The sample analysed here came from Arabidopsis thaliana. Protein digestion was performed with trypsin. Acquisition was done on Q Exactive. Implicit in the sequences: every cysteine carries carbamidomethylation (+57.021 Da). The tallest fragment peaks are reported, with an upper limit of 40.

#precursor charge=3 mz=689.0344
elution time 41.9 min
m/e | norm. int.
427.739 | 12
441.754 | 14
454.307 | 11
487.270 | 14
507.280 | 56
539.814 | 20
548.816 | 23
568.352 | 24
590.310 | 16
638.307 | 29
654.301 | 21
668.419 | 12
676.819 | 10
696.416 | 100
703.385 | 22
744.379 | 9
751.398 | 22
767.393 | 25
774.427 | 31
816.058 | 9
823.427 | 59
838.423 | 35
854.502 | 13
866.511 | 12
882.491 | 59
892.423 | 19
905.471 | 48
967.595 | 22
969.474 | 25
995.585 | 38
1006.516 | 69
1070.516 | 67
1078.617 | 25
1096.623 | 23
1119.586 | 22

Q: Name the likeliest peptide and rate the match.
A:
* IRLANQWLTMALM(ox)GGFAR (99%)

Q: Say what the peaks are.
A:
| m/z | ion |
|---|---|
| 441.754 | b7++ |
| 454.307 | b4 |
| 539.814 | b9-H2O++ |
| 548.816 | b9++ |
| 568.352 | b5 |
| 654.301 | y6 |
| 668.419 | a6 |
| 676.819 | y12-NH3++ |
| 696.416 | b6 |
| 703.385 | y7-CH4SO |
| 767.393 | y7 |
| 774.427 | y8-CH4SO |
| 838.423 | y8 |
| 854.502 | a7 |
| 882.491 | b7 |
| 905.471 | y9-CH4SO |
| 969.474 | y9 |
| 995.585 | b8 |
| 1006.516 | y10-CH4SO |
| 1070.516 | y10 |
| 1078.617 | b9-H2O |
| 1096.623 | b9 |

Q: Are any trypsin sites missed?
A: 1: after R2.

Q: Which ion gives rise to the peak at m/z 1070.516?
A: The identity of the m/z 1070.516 peak is y10: the last 10 residues (TMALMGGFAR), charge 1+.

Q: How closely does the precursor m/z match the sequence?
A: The error is +2.5 ppm, given a calculated m/z of 689.0326.

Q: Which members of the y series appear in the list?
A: y6, y7, y8, y9 and y10.